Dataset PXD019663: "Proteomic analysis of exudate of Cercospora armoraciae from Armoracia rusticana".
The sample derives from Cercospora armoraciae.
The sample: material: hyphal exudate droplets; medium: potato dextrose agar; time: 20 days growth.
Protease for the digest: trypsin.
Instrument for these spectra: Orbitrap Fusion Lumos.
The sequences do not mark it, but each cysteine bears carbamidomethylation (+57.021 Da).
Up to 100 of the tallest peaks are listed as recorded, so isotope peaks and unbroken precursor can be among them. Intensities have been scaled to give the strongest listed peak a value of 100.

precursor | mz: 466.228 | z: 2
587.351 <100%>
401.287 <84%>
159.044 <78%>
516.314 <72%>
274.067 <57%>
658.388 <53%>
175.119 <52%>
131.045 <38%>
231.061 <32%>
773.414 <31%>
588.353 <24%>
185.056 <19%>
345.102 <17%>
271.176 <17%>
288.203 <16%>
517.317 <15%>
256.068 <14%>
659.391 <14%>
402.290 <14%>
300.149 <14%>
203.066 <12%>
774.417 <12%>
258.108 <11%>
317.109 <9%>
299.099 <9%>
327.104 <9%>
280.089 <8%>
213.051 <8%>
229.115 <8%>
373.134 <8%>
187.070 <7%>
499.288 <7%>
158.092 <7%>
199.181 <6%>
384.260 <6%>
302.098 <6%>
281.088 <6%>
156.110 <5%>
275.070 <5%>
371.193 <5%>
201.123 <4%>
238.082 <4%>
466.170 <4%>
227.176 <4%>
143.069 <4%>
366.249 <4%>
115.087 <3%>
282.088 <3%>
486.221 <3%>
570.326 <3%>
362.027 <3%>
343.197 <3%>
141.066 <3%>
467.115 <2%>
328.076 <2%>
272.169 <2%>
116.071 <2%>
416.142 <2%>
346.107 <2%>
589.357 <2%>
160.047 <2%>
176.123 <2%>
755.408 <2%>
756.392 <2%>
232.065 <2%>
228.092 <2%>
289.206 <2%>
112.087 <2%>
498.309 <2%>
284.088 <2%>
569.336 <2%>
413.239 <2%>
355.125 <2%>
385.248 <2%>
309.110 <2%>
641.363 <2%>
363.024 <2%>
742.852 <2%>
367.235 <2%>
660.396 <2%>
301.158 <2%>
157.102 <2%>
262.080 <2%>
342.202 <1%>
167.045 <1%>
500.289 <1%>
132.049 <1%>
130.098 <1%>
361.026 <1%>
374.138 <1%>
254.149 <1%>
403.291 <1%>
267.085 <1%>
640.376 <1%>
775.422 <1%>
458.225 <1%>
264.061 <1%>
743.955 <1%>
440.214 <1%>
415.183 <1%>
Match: [+43.0058]-DDAADLIR (confidence 90%)
Mods: carbamylation on the N-terminus | Chemical formula: C37H62N12O16 | Share of listed intensity explained: 70% | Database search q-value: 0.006 | Source protein: Ecp2 effector protein-like domain-containing protein (CB0940_10038, A0A2G5HUF3)
Peak labels: 175.119 = y1+ | 288.203 = y2+ | 401.287 = y3+ | 516.314 = y4+ | 587.351 = y5+ | 658.388 = y6+ | 773.414 = y7+ | 274.067 = b2+ | 345.102 = b3+ | 416.142 = b4+ | 158.092 = y1-NH3+ | 271.176 = y2-NH3+ | 384.260 = y3-NH3+ | 499.288 = y4-NH3+ | 569.336 = y5-H2O+ | 570.326 = y5-NH3+ | 640.376 = y6-H2O+ | 641.363 = y6-NH3+ | 755.408 = y7-H2O+ | 756.392 = y7-NH3+ | 131.045 = a1+ | 317.109 = a3+ | 187.070 = internal-DA | 199.181 = internal-LI-CO | 227.176 = internal-LI | 258.108 = internal-DAA | 342.202 = internal-DLI | 371.193 = internal-AADL | 373.134 = internal-DAAD | 413.239 = internal-ADLI | 112.087 = Imm-R-NH3 | 132.049 = a1+ 13C | 176.123 = y1+ 13C | 275.070 = b2+ 13C | 289.206 = y2+ 13C | 346.107 = b3+ 13C | 374.138 = internal-DAAD 13C | 402.290 = y3+ 13C | 403.291 = y3+ 13C2 | 500.289 = y4-NH3+ 13C | 517.317 = y4+ 13C | 588.353 = y5+ 13C | 589.357 = y5+ 13C2 | 659.391 = y6+ 13C | 660.396 = y6+ 13C2 | 774.417 = y7+ 13C | 775.422 = y7+ 13C2